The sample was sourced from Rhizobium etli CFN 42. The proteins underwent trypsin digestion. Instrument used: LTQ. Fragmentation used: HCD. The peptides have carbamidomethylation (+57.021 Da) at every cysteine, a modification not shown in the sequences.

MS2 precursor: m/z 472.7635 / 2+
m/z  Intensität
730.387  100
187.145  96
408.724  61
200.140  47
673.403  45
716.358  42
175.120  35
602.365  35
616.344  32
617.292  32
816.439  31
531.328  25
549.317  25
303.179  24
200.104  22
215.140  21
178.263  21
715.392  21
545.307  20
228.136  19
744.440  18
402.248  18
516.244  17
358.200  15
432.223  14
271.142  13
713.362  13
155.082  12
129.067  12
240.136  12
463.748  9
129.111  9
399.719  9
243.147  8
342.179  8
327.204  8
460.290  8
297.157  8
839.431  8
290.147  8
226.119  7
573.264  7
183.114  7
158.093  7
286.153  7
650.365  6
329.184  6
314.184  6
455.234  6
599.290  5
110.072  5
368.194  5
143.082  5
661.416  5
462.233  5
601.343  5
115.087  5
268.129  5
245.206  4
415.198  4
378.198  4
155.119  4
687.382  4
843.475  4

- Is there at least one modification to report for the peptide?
  Modifications to report: none.

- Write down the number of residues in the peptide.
  The peptide is 8 residues long.

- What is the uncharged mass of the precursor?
  By the relation M = (m/z − 1.00728) × 2, M is 943.512 Da.

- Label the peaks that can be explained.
  y1 +R (175.120), y2 +Q (303.179), y3 +E (432.223), y4 +I (545.307), y5 +A (616.344), y6 +N (730.387), y7 +L (843.475), b2 +TL (215.140), b3 +N (329.184), y1-NH3 (158.093), y2-NH3 (286.153), y3-NH3 (415.198), y6-NH3 (713.362), a2 (187.145)

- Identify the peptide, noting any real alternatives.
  {"TLNAIEQR": "firm, 99%"}
Likely interfering peptide: AGAAAAAATLR, 2+, precursor 472.27. Ions: b2 (129.067), b3 (200.104), b4 (271.142), b5 (342.179), y4 (460.290), y5 (531.328), y6 (602.365), y7 (673.403), y8 (744.440)